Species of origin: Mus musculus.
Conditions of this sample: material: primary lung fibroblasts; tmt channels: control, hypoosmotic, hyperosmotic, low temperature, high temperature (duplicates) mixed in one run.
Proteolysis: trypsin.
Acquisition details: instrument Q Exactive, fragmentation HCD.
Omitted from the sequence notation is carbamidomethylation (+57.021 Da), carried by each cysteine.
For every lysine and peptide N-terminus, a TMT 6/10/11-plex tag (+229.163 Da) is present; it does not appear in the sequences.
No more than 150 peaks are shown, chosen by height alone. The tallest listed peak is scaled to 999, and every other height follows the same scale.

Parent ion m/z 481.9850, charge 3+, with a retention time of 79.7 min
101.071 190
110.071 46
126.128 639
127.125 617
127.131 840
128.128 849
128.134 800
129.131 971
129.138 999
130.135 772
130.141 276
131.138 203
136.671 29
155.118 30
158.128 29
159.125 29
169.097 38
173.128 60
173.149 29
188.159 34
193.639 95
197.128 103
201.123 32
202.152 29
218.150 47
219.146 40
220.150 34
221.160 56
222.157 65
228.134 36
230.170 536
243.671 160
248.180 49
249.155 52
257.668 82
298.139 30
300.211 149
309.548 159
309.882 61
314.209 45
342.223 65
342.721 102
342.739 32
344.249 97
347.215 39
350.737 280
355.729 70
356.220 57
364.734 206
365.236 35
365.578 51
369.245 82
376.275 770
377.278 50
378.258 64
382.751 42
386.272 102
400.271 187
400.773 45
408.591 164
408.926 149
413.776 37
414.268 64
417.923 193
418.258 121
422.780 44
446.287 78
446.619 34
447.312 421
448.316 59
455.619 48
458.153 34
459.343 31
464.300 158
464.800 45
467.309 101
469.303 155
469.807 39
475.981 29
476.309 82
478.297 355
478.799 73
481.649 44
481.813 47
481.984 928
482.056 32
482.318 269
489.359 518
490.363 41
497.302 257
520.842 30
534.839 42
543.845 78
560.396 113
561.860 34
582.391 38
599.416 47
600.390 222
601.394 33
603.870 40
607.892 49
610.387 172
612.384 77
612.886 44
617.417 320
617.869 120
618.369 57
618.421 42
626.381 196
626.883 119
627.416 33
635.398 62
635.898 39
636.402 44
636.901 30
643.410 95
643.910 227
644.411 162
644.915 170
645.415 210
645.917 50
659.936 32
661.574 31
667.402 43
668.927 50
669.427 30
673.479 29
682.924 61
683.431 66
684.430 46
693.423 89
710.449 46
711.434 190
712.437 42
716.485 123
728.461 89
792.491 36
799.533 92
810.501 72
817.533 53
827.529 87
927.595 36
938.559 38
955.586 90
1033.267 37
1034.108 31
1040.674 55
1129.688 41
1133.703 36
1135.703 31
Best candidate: RQLTVQLK
How sure: very strong
Next best: n/a
Elemental formula: C59[13C]8H120N16[15N]2O16
Error: -0.5 ppm
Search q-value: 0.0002
Observed mass: 1442.933 Da
Order not fixed by the main ion series: none
Fragment annotation:
376.28	y1
489.36	y2
617.42	y3
716.49	y4
817.53	y5
386.27	b1
193.64	b1 2+
257.67	b2 2+
627.42	b3
314.21	b3 2+
728.46	b4
364.73	b4 2+
827.53	b5
414.27	b5 2+
955.59	b6
478.30	b6 2+
534.84	b7 2+
600.39	y3-NH3
1040.67	y7-H2O
520.84	y7-H2O 2+
497.30	b2-NH3
249.16	b2-NH3 2+
610.39	b3-NH3
710.45	b4-H2O
711.43	b4-NH3
355.73	b4-H2O 2+
356.22	b4-NH3 2+
810.50	b5-NH3
938.56	b6-NH3
599.42	a3
799.53	a5
927.60	a6
475.98	p-H2O 3+
476.31	p-NH3 3+
481.98	p 3+
173.13	internal TV-CO
201.12	internal TV
228.13	internal VQ
101.07	imm Q
230.17	tag ion
126.13	reporter ion
127.13	reporter ion
127.13	reporter ion
128.13	reporter ion
128.13	reporter ion
129.13	reporter ion
129.14	reporter ion
130.14	reporter ion
130.14	reporter ion
131.14	reporter ion
365.24	b4 2+ isotope
377.28	y1 isotope
478.80	b6 2+ isotope
482.32	p 3+ isotope
490.36	y2 isotope
601.39	y3-NH3 isotope
618.42	y3 isotope
712.44	b4-NH3 isotope